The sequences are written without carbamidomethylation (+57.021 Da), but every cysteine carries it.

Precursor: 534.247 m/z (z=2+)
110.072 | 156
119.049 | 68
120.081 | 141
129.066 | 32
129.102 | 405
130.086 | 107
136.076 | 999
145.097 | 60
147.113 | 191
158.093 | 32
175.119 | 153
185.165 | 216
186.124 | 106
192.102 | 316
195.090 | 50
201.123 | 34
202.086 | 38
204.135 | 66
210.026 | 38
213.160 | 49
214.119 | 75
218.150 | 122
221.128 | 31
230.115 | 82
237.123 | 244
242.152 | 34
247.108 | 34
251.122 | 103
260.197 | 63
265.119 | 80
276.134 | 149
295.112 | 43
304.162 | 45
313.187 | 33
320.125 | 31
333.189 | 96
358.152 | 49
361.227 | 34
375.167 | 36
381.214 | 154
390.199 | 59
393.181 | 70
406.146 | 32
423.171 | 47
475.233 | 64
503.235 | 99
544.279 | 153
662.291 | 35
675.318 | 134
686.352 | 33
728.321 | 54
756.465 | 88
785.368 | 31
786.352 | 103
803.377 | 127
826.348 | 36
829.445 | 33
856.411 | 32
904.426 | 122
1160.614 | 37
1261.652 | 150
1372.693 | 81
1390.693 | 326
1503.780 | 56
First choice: YTQMYYAK
Confidence: confident
Modified residues: none; Elemental formula: C50H70N10O14S; Share of listed intensity explained: 47%; Bond coverage: 7 of 7; Protein match: ThiC-associated domain-containing protein (LOC100843013, I1GPL5); Protein positions: 164-171; Species: Brachypodium distachyon; Observed mass: 1066.479 Da; Order taken from the database: none
Assignments: 129.102 y1-18 | 130.086 y1-17 | 136.076 immonium Y | 147.113 y1 | 201.123 y2-17 | 218.150 y2 | 237.123 a2 | 247.108 b2-18 | 265.119 b2 | 375.167 b3-18 | 381.214 y3 | 393.181 b3 | 423.171 internal QMY | 544.279 y4 | 675.318 y5 | 786.352 y6-17 | 803.377 y6 | 904.426 y7

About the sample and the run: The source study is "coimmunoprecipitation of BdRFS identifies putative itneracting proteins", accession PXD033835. The sample was prepared from Brachypodium distachyon. Sample conditions: material: leaf; health: healthy; extract: co-immunoprecipitation eluate, in-gel trypsin digest. enzyme=trypsin. These spectra were measured on Q Exactive HF. Fragment m/z values are singly charged equivalents where a charge could be assigned, and as recorded otherwise.